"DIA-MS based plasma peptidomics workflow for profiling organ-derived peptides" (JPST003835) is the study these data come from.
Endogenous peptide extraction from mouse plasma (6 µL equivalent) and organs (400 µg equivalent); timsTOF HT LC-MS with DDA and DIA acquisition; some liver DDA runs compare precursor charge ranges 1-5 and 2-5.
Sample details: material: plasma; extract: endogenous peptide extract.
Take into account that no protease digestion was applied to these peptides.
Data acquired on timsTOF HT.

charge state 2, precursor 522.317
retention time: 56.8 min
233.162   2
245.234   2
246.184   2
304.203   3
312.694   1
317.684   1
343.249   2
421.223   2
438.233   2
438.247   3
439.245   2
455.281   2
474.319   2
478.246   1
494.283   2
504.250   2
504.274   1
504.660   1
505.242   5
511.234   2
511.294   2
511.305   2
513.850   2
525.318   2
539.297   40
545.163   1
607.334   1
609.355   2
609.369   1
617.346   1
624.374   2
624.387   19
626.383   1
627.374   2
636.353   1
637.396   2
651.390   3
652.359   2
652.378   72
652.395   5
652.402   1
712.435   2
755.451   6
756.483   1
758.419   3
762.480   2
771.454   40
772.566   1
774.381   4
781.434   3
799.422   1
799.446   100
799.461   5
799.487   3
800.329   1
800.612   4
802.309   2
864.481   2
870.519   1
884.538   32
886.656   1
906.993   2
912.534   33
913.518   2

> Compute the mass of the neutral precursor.
1042.619 Da = 2 × (m/z − 1.00728).

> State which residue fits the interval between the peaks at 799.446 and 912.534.
The separation is 113.088, consistent with leucine or isoleucine (L/I) at residue mass 113.084.

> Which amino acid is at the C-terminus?
Leucine or isoleucine (L/I)

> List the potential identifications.
[Gln->pyro-Glu]-QGLRTLFLL, 99%

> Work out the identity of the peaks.
b6-H2O 2+ at 317.684 | b4-NH3 at 421.223 | b4 at 438.247 | b5 at 539.297 | a6 at 624.387 | b6 at 652.378 | y6 at 762.480 | a7 at 771.454 | b7-H2O at 781.434 | b7 at 799.446 | a8 at 884.538 | b8 at 912.534

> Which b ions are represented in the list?
b4, b5, b6, b7 and b8.